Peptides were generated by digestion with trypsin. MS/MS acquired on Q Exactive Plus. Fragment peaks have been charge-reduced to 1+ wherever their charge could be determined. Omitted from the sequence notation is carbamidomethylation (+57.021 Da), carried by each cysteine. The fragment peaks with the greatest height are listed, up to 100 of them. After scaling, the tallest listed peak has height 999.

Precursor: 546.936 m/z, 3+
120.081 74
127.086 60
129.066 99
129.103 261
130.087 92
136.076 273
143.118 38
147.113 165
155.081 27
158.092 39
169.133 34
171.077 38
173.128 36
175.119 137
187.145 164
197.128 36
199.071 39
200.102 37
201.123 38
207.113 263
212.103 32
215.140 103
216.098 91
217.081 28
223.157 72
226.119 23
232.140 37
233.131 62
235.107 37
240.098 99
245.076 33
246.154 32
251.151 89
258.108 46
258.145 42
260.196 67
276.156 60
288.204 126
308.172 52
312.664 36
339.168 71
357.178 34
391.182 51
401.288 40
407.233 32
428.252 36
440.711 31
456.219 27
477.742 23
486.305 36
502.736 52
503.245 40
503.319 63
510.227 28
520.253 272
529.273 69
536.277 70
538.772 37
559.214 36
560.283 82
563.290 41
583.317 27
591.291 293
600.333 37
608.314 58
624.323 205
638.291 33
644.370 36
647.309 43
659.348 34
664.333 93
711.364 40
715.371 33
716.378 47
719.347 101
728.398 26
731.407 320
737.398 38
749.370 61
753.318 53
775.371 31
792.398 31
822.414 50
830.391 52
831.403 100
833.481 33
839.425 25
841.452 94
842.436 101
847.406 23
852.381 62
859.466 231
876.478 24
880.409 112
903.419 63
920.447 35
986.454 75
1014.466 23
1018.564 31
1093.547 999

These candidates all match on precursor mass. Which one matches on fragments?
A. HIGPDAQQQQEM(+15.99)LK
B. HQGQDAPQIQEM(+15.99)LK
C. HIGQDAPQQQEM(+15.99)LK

A

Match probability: 99%
Fragment assignments: 129.103 is y_1-H2O, 130.087 is y_1-NH3, 147.113 is y_1, 223.157 is a_2, 251.151 is b_2, 260.196 is y_2, 308.172 is b_3, 407.233 is y_3, 456.219 is int. AQQQ, 520.253 is b_5, 536.277 is y_4, 560.283 is y_9²⁺, 591.291 is b_6, 600.333 is y_5-CH4SO, 647.309 is y_5-NH3, 664.333 is y_5, 719.347 is b_7, 728.398 is y_6-CH4SO, 775.371 is y_6-NH3, 792.398 is y_6, 830.391 is b_8-NH3, 847.406 is b_8, 903.419 is y_7-NH3, 920.447 is y_7